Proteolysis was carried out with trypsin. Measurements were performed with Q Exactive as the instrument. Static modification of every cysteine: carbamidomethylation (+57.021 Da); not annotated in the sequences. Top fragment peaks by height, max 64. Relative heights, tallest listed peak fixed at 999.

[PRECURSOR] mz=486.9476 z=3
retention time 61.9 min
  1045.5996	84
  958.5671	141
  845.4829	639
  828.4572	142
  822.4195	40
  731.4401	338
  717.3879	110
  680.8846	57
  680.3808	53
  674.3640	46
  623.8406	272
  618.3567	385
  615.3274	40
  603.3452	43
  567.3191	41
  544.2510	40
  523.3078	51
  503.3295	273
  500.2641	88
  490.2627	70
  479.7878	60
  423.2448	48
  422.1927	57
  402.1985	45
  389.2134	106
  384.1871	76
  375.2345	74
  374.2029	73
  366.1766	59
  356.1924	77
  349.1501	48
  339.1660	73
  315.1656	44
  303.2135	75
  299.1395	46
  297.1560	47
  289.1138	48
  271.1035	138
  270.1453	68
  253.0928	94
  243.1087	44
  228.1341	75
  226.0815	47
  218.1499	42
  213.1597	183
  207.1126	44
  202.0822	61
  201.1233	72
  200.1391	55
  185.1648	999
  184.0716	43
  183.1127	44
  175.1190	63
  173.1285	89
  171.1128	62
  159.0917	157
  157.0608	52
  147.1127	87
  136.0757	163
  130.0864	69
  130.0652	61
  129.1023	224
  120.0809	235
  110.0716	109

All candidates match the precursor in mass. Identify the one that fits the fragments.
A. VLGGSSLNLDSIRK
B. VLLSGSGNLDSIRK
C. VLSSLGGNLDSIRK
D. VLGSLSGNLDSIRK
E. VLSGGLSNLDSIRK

Option A, VLGGSSLNLDSIRK. For the b and y ions, the match counts are 14 for A, 10 for B, 10 for C, 10 for D and 12 for E.

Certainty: confident
Peaks accounted for:
147.1127,y1+
303.2135,y2+
503.3295,y4+
618.3567,y5+
731.4401,y6+
845.4829,y7+
423.2448,y7++
958.5671,y8+
479.7878,y8++
1045.5996,y9+
523.3078,y9++
623.8406,y12++
680.3808,y13++
213.1597,b2+
129.1023,y1-H2O+
130.0864,y1-NH3+
200.1391,y3-NH3++
828.4572,y7-NH3+
615.3274,y12-NH3++
185.1648,a2+
171.1128,LG internal
173.1285,SL-CO internal
183.1127,SL-H2O internal
184.0716,GGS-H2O internal
201.1233,SL internal
202.0822,GGS internal
228.1341,LN internal
289.1138,GGSS internal
297.1560,SLN-H2O internal
315.1656,SLN internal
402.1985,SSLN internal
680.8846,y13++ 13C